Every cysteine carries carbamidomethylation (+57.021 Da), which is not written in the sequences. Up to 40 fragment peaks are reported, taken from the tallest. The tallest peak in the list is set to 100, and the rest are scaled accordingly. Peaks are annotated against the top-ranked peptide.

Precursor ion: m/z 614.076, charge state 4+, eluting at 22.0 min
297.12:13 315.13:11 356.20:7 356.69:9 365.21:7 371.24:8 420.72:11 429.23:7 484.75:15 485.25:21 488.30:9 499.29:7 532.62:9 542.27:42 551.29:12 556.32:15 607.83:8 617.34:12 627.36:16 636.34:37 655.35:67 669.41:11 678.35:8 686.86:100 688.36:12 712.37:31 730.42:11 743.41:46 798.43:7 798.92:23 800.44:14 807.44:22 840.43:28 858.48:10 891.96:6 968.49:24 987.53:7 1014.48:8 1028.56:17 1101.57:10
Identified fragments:
488.30	y(4)
617.34	y(5) +E
730.42	y(6) +L
858.48	y(7) +Q
987.53	y(8) +E
1101.57	y(9) +N
551.29	y(9)++
607.83	y(10)++ +L
636.34	y(11)++ +G
686.86	y(12)++ +T
743.41	y(13)++ +I
807.44	y(14)++ +Q
356.20	b(3) +RQA
485.25	b(4) +E
542.27	b(5) +G
655.35	b(6) +L
712.37	b(7) +G
356.69	b(7)++
840.43	b(8) +Q
420.72	b(8)++
968.49	b(9) +Q
484.75	b(9)++
678.35	y(12)-NH3++
798.43	y(14)-H2O++
798.92	y(14)-NH3++
627.36	a(6)
297.12	int EQG-H2O
315.13	int EQG
First choice: RQAEGLGQQITGLNEQLEQGRK (confident)
Chemical formula: C101H173N35O36
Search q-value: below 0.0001
Protein's organism: Myxococcus xanthus
Neutral mass: 2452.275 Da
Stretches of unproven order: R1-A3, Q19-K22

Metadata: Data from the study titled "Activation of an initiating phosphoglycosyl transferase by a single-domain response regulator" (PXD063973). The sample was prepared from Myxococcus xanthus DK 1622. Experimental condition: strain: DK1622 background; material: cells. Protease: trypsin. Precursors were fragmented using HCD; instrument: Orbitrap Exploris 480.